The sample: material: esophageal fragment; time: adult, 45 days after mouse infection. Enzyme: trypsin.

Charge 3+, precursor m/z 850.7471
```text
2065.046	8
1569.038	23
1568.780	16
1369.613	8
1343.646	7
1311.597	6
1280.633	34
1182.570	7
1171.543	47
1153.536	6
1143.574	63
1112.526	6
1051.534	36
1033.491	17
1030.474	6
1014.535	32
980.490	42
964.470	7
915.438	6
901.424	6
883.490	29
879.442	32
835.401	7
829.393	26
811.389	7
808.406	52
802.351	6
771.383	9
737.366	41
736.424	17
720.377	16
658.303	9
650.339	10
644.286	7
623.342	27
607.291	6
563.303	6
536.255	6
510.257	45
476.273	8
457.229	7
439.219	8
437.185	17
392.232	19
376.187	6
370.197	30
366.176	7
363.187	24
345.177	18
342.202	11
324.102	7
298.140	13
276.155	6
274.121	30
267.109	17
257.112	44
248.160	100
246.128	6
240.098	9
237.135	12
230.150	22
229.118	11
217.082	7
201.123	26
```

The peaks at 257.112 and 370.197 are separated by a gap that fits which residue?
The difference is 113.085, which corresponds to leucine or isoleucine (L/I), residue mass 113.084.

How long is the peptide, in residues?
21 residues long.

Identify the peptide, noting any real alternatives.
{"(ac)-VDLSEKDLNDVHEMFLLFDTK": 0.90}

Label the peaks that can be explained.
248.16 is y2 | 363.19 is y3 | 510.26 is y4 | 623.34 is y5 | 736.42 is y6 | 883.49 is y7 | 1014.54 is y8 | 1143.57 is y9 | 1280.63 is y10 | 257.11 is b2 | 370.20 is b3 | 457.23 is b4 | 829.39 is b7 | 1171.54 is b10 | 230.15 is y2-H2O | 345.18 is y3-H2O | 439.22 is b4-H2O | 811.39 is b7-H2O | 1153.54 is b10-H2O | 229.12 is a2 | 342.20 is a3 | 201.12 is internal LS | 217.08 is internal SE | 237.14 is internal VH | 267.11 is internal HE | 366.18 is internal VHE | 376.19 is internal LFD
Apparently also in the isolation window: LC(cam)YVALDFEQEMATAASSSSLEK (3+), giving 274.12 is b2 | 276.16 is y2 | 437.19 is b3 | 476.27 is y4 | 536.26 is b4 | 563.30 is y5 | 607.29 is b5 | 650.34 is y6 | 720.38 is b6 | 737.37 is y7 | 808.41 is y8 | 835.40 is b7 | 879.44 is y9 | 980.49 is y10 | 1182.57 is y12